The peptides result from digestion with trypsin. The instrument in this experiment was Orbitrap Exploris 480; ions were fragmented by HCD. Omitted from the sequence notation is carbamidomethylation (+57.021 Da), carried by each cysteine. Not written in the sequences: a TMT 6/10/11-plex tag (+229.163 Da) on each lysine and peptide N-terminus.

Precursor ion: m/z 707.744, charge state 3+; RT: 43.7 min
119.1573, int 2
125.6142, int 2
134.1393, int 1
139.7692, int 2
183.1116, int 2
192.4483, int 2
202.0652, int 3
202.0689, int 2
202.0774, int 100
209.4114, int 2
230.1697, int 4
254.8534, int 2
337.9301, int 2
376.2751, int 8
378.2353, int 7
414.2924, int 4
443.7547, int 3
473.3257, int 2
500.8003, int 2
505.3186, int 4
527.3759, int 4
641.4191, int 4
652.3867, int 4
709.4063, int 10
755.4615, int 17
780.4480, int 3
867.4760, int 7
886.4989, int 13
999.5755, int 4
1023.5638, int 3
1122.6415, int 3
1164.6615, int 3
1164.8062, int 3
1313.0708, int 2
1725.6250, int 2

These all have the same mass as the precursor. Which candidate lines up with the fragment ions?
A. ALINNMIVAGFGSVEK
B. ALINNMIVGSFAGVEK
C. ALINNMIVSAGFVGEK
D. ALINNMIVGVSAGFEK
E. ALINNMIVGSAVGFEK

D

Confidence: confident, 99%
Assignments: cleaved tag = 230.1697, y1 = 376.2751, b2 = 414.2924, y2 = 505.3186, b3 = 527.3759, b4 = 641.4191, y3 = 652.3867, y4 = 709.4063, b5 = 755.4615, y5 = 780.4480, y6 = 867.4760, b6 = 886.4989, b7 = 999.5755, y8 = 1023.5638, y9 = 1122.6415